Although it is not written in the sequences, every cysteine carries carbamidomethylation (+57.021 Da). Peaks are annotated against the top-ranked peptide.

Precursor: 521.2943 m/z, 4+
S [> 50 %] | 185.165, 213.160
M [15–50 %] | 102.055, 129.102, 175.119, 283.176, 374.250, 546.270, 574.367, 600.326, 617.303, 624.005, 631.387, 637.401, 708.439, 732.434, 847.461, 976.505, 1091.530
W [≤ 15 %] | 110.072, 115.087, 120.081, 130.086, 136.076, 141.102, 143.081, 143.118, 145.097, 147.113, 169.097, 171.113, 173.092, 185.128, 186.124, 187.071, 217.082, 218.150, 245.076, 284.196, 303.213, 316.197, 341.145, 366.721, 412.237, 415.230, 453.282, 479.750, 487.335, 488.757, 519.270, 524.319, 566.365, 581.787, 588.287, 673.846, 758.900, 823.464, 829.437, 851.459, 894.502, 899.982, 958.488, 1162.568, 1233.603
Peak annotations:
* 175.119 = y1 +R
* 303.213 = y2 +K
* 374.250 = y3 +A
* 487.335 = y4 +I
* 574.367 = y5 +S
* 631.387 = y6 +G
* 316.197 = y6 2+
* 732.434 = y7 +T
* 366.721 = y7 2+
* 847.461 = y8 +S(+27.99)
* 976.505 = y9 +E
* 488.757 = y9 2+
* 1091.530 = y10 +D
* 546.270 = y10 2+
* 1162.568 = y11 +A
* 581.787 = y11 2+
* 1233.603 = y12 +A
* 617.303 = y12 2+
* 673.846 = y13 2+ +L
* 758.900 = y15 2+ +GI
* 851.459 = y17 2+ +GK
* 899.982 = y18 2+ +P
* 600.326 = y18 3+
* 624.005 = y19 3+ +A
* 213.160 = b2 +IV
* 284.196 = b3 +A
* 566.365 = b6 +PGK
* 415.230 = y8-H2O 2+
* 958.488 = y9-H2O
* 479.750 = y9-H2O 2+
* 185.165 = a2
* 115.087 = AA-CO internal
* 141.102 = AP-CO internal
* 143.081 = AA internal
* 143.118 = VA-CO internal
* 169.097 = AP internal
* 171.113 = VA internal
* 185.128 = LA internal
* 186.124 = GK internal
* 187.071 = AD internal
* 217.082 = S(+27.99)T internal
* 245.076 = DE internal
* 283.176 = PGK internal
* 453.282 = PGKGI internal
* 102.055 = immonium E
Top candidate: IVAPGKGILAADES(+27.99)TGSIAKR
Probability: 0.90
Could also be: none
Elemental formula: C90H156N26O30; Calculated mass: 2081.1481 Da; Error: +0.0 ppm; Bonds covered: 17 of 20; From protein: Fructose-bisphosphate aldolase A (ALDOA, P04075); Taxon: Homo sapiens; Stretches of unproven order: I1-V2, G5-K6, G7-I8

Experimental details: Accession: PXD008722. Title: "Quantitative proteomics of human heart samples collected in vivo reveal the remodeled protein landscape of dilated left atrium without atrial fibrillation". Taxonomy: Homo sapiens. Experimental condition: material: right atrium biopsy; clinical group: mitral valve regurgitation; fraction: 4. Cleavage enzyme: trypsin. Measured on Q Exactive (HCD).